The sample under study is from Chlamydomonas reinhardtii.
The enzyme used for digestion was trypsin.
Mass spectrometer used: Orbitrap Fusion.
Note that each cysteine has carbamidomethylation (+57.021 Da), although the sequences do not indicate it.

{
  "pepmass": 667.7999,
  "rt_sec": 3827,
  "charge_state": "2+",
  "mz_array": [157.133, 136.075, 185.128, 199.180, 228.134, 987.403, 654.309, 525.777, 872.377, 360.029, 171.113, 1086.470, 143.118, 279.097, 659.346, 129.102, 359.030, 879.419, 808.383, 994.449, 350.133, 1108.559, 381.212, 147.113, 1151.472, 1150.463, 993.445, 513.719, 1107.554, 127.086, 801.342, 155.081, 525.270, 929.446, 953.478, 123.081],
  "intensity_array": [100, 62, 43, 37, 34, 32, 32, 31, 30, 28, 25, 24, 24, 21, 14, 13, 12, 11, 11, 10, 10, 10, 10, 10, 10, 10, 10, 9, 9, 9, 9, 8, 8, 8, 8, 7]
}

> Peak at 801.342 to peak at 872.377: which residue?
Difference 71.035, in line with alanine (A) (residue mass 71.037).

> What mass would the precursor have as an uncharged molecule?
Neutral mass: 1333.585 Da; formula: (m/z − 1.00728) × 2.

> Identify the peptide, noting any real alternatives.
- AIYDAM(+15.99)SADFSK [99%]

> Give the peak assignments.
157.133 is a_2 | 136.075 is imm(Y) | 185.128 is b_2 | 987.403 is y_9 | 654.309 is y_6 | 872.377 is y_8 | 1086.470 is y_10-64 | 279.097 is int YD | 129.102 is y_1-18 | 808.383 is y_8-64 | 350.133 is int YDA | 381.212 is y_3 | 147.113 is y_1 | 1151.472 is y_10 isotope | 1150.463 is y_10 | 801.342 is y_7

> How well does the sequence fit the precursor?
Since the calculated m/z is 667.8003, the error works out to -0.6 ppm.